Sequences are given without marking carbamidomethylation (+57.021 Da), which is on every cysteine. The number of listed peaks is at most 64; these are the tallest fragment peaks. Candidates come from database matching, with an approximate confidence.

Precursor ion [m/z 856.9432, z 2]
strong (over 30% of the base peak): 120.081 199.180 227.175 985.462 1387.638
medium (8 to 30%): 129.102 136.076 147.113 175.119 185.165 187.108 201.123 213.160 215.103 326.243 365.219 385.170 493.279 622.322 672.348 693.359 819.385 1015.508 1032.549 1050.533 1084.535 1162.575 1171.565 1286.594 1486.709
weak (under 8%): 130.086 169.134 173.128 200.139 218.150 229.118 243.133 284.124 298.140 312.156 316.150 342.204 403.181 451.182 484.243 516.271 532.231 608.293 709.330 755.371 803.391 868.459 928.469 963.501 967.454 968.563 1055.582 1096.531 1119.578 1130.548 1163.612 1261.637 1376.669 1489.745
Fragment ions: {"147.113": "y1 +K", "218.150": "y2 +A", "365.219": "y3 +F", "493.279": "y4 +Q", "622.322": "y5 +E", "693.359": "y6 +A", "985.462": "y8 +EY", "1084.535": "y9 +V", "1171.565": "y10 +S", "1286.594": "y11 +D", "1387.638": "y12 +T", "1486.709": "y13 +V", "227.175": "b2 +IL", "326.243": "b3 +V", "129.102": "y1-H2O", "130.086": "y1-NH3", "200.139": "y2-H2O", "201.123": "y2-NH3", "967.454": "y8-H2O", "199.180": "a2", "185.165": "int LV-CO", "187.108": "int SV", "213.160": "int LV", "229.118": "int VE", "298.140": "int VTD-H2O", "316.150": "int VTD", "403.181": "int VTDS", "120.081": "F immonium", "136.076": "Y immonium"}
Proposed sequence: ILVTDSVEYAEQFAK (confidence 99%)
PTMs: none | Elemental formula: C78H121N17O26 | Intensity explained: 70% | Backbone bonds with an ion: 12 of 14 | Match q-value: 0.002 | Observed mass: 1711.872 Da | Specificity: one end was not made by the enzyme | Order not shown by the fragments: E8-Y9

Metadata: The sample under study is from Pocillopora acuta. Sample details: material: whole larvae (pool of 10); time: stage 4 settler. The digest was prepared with trypsin. Tandem mass spectra were obtained on Q Exactive HF by means of HCD fragmentation.